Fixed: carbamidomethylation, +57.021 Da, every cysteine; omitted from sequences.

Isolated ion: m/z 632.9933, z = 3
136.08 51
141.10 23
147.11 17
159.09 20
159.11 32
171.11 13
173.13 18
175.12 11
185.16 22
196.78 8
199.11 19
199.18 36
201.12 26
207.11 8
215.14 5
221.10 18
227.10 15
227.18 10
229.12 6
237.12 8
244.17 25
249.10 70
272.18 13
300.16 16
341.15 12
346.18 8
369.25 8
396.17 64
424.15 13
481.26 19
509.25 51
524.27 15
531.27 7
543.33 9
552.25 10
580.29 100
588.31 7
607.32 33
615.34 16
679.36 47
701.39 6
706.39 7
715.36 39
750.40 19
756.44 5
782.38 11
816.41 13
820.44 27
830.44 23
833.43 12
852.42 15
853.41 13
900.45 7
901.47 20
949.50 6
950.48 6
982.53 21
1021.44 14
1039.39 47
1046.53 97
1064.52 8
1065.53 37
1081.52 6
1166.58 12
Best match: (pyro)-QHFLAVATPENVANM(ox)KK - 0.99
Theoretical neutral mass: 1895.9564 Da | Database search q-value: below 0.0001 | From protein: Uncharacterized protein (SMACR_08024, A0A8S8ZP61) | Species: Sordaria macrospora | Neutral mass: 1895.958 Da | Stretches of unproven order: Q1-H2, P9-E10, A13-K16
Fragment matches: 147.11 [y(1) +K] | 607.32 [y(5)] | 706.39 [y(6) +V] | 820.44 [y(7) +N] | 1046.53 [y(9) +PE] | 249.10 [b(2) +(pyro)-QH] | 396.17 [b(3) +F] | 509.25 [b(4) +L] | 580.29 [b(5) +A] | 679.36 [b(6) +V] | 750.40 [b(7) +A] | 543.33 [y(5)-CH4SO] | 756.44 [y(7)-CH4SO] | 982.53 [y(9)-CH4SO] | 833.43 [b(8)-H2O] | 221.10 [a(2)] | 481.26 [a(4)] | 171.11 [internal AV] | 199.11 [internal TP] | 227.10 [internal PE] | 341.15 [internal PEN]

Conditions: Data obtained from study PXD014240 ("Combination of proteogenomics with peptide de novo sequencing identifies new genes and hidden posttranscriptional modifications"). Sample origin: Sordaria macrospora. The sample: strain: R19027 (wild type); genotype: wild type; genome: PRJNA391581; material: mycelium; time: 7 days; medium: BMM liquid medium; method: trypsin digestion, pH 8. The digestion used trypsin.